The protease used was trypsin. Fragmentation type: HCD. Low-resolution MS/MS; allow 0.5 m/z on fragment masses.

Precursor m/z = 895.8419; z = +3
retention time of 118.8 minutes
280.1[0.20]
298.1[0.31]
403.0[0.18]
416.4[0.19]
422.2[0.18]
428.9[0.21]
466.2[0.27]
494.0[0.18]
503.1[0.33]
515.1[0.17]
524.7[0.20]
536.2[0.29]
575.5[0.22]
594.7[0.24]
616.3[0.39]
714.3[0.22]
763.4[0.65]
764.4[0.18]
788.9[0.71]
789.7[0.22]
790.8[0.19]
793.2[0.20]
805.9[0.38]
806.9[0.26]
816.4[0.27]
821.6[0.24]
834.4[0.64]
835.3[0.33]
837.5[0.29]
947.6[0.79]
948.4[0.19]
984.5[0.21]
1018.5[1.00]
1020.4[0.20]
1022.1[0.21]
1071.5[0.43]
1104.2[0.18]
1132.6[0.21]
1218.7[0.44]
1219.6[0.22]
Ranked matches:
#1 [Carbamidomethyl]-NPNKNVIFSPLSVSIALAFLSLGAR, 35%
#2 NPNK[Carbamidomethyl]NVIFSPLSVSIALAFLSLGAR, 5%
Peaks accounted for, taking the likeliest candidate: y10 = 1018.5, y9 = 947.6, y7 = 763.4, y8 = 834.4, y12 = 1218.7, b9 = 1071.5, y6 = 616.3, y8 isotope = 835.3, y5 = 503.1, b9++ = 536.2, b7 = 837.5, y8-H2O = 816.4, y12 isotope = 1219.6, y20-H2O++ = 1022.1, b8 = 984.5, y9 isotope = 948.4, y7 isotope = 764.4